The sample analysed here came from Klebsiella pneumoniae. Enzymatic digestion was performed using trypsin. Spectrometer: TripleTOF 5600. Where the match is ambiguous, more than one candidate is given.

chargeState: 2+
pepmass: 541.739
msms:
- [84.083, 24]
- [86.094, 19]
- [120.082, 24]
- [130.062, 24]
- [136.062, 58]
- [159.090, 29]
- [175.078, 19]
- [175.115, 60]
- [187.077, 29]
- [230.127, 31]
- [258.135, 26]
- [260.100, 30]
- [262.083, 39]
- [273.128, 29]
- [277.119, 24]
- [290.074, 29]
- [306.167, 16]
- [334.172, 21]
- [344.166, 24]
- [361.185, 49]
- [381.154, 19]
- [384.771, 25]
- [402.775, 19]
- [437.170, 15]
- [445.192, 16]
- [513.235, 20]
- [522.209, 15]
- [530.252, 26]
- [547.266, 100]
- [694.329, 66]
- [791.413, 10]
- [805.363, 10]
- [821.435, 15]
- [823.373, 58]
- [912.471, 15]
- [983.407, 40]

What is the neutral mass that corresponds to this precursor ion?
First m/z − 1.00728, then × 2: 1081.463 Da.

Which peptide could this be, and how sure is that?
VC(+57.02)EFWADR, probability 0.99

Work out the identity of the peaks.
547.266 → y4+
694.329 → y5+
823.373 → y6+
361.185 → y3+
983.407 → y7+
159.090 → immonium W
120.082 → immonium F
805.363 → y6-H2O+

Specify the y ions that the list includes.
y3, y4, y5, y6 and y7.

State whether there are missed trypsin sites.
Missed cleavages: none.

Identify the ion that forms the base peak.
Ion y4+ is the peak at m/z 547.266: the last 4 residues (WADR), charge 1+.